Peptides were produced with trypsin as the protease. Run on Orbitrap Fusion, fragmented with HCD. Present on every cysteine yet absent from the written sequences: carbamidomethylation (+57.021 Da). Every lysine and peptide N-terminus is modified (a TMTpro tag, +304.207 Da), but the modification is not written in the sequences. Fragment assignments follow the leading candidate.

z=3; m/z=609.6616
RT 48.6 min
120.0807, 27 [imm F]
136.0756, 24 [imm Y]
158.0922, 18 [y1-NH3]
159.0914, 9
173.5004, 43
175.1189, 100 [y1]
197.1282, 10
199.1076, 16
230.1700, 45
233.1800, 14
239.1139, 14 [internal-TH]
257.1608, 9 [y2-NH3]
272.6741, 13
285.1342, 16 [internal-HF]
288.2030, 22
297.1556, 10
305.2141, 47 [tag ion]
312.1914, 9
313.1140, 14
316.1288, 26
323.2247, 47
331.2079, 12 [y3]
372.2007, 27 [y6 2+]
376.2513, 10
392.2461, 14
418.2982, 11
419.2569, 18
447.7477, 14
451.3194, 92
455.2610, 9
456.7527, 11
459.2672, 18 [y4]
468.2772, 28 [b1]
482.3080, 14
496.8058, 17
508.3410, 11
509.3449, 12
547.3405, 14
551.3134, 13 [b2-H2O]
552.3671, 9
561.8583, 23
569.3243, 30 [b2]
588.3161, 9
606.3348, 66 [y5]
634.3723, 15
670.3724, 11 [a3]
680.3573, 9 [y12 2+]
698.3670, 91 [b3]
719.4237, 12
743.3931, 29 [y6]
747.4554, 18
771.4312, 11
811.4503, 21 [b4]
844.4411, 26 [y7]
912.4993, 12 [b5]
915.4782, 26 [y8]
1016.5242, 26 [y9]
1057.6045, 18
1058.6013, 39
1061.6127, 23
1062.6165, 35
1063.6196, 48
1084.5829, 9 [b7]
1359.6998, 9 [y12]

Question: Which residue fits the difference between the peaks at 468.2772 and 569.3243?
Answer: For a gap of 101.0471, the match is threonine (T), with residue mass 101.0477.

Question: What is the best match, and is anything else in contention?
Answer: YTEITATHFQGVR, probability 99%

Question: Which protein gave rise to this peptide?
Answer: Glycogen debranching enzyme (Agl, A6HVA9), residues 512 to 524.